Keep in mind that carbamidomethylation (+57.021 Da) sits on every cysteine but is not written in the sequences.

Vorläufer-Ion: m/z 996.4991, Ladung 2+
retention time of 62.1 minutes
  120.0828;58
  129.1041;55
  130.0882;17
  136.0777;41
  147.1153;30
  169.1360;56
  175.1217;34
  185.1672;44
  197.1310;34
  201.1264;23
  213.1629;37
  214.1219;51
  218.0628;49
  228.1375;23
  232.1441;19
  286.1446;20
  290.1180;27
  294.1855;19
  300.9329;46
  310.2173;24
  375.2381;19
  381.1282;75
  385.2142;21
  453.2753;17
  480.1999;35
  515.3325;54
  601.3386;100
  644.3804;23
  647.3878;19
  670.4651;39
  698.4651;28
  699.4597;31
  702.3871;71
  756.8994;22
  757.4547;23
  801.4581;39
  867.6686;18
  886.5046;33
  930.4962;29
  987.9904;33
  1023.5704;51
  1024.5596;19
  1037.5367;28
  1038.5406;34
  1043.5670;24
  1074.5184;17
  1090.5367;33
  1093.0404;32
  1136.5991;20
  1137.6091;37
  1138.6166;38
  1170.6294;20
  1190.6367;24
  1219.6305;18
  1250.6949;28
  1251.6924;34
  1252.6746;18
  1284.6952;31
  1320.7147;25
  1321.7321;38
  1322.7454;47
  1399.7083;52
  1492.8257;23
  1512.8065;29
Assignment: GCYVIDNFHEIELLNR
Assignment confidence: almost certain, 99%
Other possibilities: nothing close
Molecular formula: C88H134N24O27S; Calculated monoisotopic mass: 1990.9571 Da; Share of listed intensity explained: 32%; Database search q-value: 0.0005; Protein: Diaminopimelate decarboxylase (lysA, A0A1D2KJ48); Residues: 126-141; Taxon: Brochothrix thermosphacta; Peptide ends: one end was not made by the enzyme
Ions assigned:
  120.0828;58 "immonium F"
  129.1041;55 "unknown"
  130.0882;17 "unknown"
  136.0777;41 "immonium Y"
  147.1153;30 "unknown"
  169.1360;56 "unknown"
  175.1217;34 "y1"
  185.1672;44 "unknown"
  197.1310;34 "unknown"
  201.1264;23 "unknown"
  213.1629;37 "unknown"
  214.1219;51 "unknown"
  218.0628;49 "b2"
  228.1375;23 "unknown"
  232.1441;19 "unknown"
  286.1446;20 "unknown"
  290.1180;27 "unknown"
  294.1855;19 "unknown"
  300.9329;46 "unknown"
  310.2173;24 "unknown"
  375.2381;19 "unknown"
  381.1282;75 "b3"
  385.2142;21 "y3-NH3"
  453.2753;17 "unknown"
  480.1999;35 "b4"
  515.3325;54 "y4"
  601.3386;100 "unknown"
  644.3804;23 "y5"
  647.3878;19 "unknown"
  670.4651;39 "unknown"
  698.4651;28 "unknown"
  699.4597;31 "unknown"
  702.3871;71 "unknown"
  756.8994;22 "y12++"
  757.4547;23 "y6"
  801.4581;39 "unknown"
  867.6686;18 "unknown"
  886.5046;33 "y7"
  930.4962;29 "unknown"
  987.9904;33 "precursor-NH3++"
  1023.5704;51 "y8"
  1024.5596;19 "unknown"
  1037.5367;28 "unknown"
  1038.5406;34 "unknown"
  1043.5670;24 "unknown"
  1074.5184;17 "unknown"
  1090.5367;33 "unknown"
  1093.0404;32 "unknown"
  1136.5991;20 "unknown"
  1137.6091;37 "unknown"
  1138.6166;38 "unknown"
  1170.6294;20 "y9"
  1190.6367;24 "unknown"
  1219.6305;18 "unknown"
  1250.6949;28 "unknown"
  1251.6924;34 "unknown"
  1252.6746;18 "unknown"
  1284.6952;31 "y10"
  1320.7147;25 "unknown"
  1321.7321;38 "unknown"
  1322.7454;47 "unknown"
  1399.7083;52 "y11"
  1492.8257;23 "unknown"
  1512.8065;29 "y12"

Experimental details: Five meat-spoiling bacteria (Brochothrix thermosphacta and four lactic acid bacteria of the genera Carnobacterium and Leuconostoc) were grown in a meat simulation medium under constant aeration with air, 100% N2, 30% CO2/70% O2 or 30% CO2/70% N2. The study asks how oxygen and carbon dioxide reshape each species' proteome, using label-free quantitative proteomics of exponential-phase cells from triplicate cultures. The sample: material: bacterial cells; medium: meat simulation medium; time: exponential growth phase. Digestion protease: trypsin. These are HCD spectra acquired on Q Exactive HF-X.